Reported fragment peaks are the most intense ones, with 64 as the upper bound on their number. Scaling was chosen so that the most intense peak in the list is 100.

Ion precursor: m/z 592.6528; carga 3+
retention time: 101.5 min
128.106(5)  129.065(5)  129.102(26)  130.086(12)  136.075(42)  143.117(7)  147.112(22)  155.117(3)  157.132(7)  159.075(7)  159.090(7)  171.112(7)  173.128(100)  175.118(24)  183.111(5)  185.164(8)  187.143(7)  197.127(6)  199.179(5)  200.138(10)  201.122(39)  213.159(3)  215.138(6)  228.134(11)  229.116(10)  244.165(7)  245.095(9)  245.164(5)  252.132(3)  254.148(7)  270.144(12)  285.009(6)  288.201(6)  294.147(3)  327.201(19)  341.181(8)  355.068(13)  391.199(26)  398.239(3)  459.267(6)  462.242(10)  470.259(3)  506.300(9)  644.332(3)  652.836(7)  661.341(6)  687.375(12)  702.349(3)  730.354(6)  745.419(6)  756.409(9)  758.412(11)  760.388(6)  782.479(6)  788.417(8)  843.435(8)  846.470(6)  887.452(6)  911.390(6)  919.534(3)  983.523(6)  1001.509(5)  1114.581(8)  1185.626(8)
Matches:
  SLSALSAYHTGLIAPM[Oxidation]K: 99%
Modified residues: oxidation on M16 | Chemical formula: C79H130N20O24S | Precursor mass error: +4.4 ppm | Bonds covered: 9 of 16 | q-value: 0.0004 | From protein: GATOR2 complex protein WDR59 (Wdr59, Q8C0M0) | Residues: 572-588 | Protein's organism: Mus musculus | Measured neutral mass: 1774.937 Da
Explained peaks:
| m/z | ion |
|---|---|
| 147.112 | y1+ +K |
| 294.147 | y2+ +M[Oxidation] |
| 391.199 | y3+ +P |
| 462.242 | y4+ +A |
| 745.419 | y7+ +GLI |
| 846.470 | y8+ +T |
| 983.523 | y9+ +H |
| 652.836 | y12++ +SAY |
| 788.417 | y15++ +SAL |
| 201.122 | b2+ +SL |
| 129.102 | y1-H2O+ |
| 130.086 | y1-NH3+ |
| 327.201 | y3-CH4SO+ |
| 398.239 | y4-CH4SO+ |
| 919.534 | y9-CH4SO+ |
| 756.409 | y15-CH4SO++ |
| 183.111 | b2-H2O+ |
| 270.144 | b3-H2O+ |
| 341.181 | b4-H2O+ |
| 173.128 | a2+ |
| 143.117 | int(GL-CO) |
| 159.075 | int(SA) |
| 171.112 | int(GL) |
| 245.095 | int(PM[Oxidation]) |
| 136.075 | imm Y |

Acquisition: The origin of the sample is Mus musculus. Experimental condition: treatment: proximity labeling with Lamp1 bait. Digestion enzyme: trypsin. Instrument: Q Exactive; fragmentation: HCD.